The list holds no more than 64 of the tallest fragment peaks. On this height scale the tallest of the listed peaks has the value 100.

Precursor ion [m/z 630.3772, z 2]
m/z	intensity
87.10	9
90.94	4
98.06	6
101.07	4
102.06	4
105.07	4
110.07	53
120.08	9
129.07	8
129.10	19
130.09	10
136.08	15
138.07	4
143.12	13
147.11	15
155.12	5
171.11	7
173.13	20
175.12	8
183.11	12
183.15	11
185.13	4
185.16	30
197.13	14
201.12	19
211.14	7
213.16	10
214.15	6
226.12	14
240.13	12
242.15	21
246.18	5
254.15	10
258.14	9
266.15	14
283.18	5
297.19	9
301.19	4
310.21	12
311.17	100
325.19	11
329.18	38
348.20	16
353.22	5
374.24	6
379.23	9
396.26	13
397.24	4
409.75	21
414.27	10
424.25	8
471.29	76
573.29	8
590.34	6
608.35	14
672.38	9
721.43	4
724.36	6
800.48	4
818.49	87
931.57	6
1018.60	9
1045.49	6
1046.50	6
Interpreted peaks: b4-H2O (311.17), y8 (818.49), y5 (471.29), imm. H (110.07), b4 (329.18), y8++ (409.75), b3 (242.15), int. IS-CO (173.13), int. IS (201.12), y1-H2O (129.10), int. PLH (348.20), y1 (147.11), y6 (608.35), int. PGA (226.12), int. GI-CO (143.12), int. IS-H2O (183.11), int. GIS-H2O (240.13), int. PGAV (325.19), int. IP-CO (183.15), y1-NH3 (130.09), y10 (1018.60), int. GIS (258.14), b5-H2O (424.25), b2 (129.07), int. GI (171.11), int. IP (211.14), y4 (374.24), a3 (214.15), y9 (931.57), y2 (246.18), a4 (301.19), a2 (101.07), y7 (721.43)
Candidate: AGISIPLHPGAVK
Probability correct: 99%
Monoisotopic mass: 1258.7398 Da
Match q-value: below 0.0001
Precursor neutral mass: 1258.740 Da

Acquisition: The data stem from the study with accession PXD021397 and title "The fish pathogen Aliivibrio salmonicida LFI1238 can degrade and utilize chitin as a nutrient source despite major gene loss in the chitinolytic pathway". Sample: Aliivibrio salmonicida LFI1238. Sample conditions: strain: LFI1238; medium: minimal medium with 1% beta-chitin as sole carbon source; time: mid-exponential phase. Proteolytic enzyme: trypsin. Which instrument and fragmentation? Q Exactive and HCD.